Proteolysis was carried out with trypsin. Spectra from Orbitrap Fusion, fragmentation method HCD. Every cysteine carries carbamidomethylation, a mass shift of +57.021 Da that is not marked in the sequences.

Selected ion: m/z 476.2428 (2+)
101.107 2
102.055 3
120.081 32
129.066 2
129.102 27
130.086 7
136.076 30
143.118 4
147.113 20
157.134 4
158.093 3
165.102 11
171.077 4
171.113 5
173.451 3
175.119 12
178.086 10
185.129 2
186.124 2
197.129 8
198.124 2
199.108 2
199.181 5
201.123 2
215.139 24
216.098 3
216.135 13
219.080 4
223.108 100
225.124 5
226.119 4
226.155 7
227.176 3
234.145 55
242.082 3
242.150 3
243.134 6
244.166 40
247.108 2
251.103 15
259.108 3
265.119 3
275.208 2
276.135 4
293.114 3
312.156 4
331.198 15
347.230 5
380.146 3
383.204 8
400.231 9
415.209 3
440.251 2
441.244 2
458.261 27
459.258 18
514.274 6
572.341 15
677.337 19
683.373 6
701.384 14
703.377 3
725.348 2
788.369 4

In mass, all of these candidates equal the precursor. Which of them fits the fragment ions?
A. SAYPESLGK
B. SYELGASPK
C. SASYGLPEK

Option: B; peptide: SYELGASPK.

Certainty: very high
Fragment assignments: 147.113 (y1); 244.166 (y2); 331.198 (y3); 459.258 (y5); 572.341 (y6); 701.384 (y7); 251.103 (b2); 380.146 (b3); 129.102 (y1-H2O); 130.086 (y1-NH3); 226.155 (y2-H2O); 441.244 (y5-H2O); 683.373 (y7-H2O); 223.108 (a2); 129.066 (int. GA); 143.118 (int. LG-CO); 171.113 (int. LG); 215.139 (int. EL-CO); 216.098 (int. GAS); 225.124 (int. EL-H2O); 242.150 (int. LGA); 243.134 (int. EL); 265.119 (int. YE-CO); 293.114 (int. YE); 101.107 (imm K); 102.055 (imm E); 136.076 (imm Y)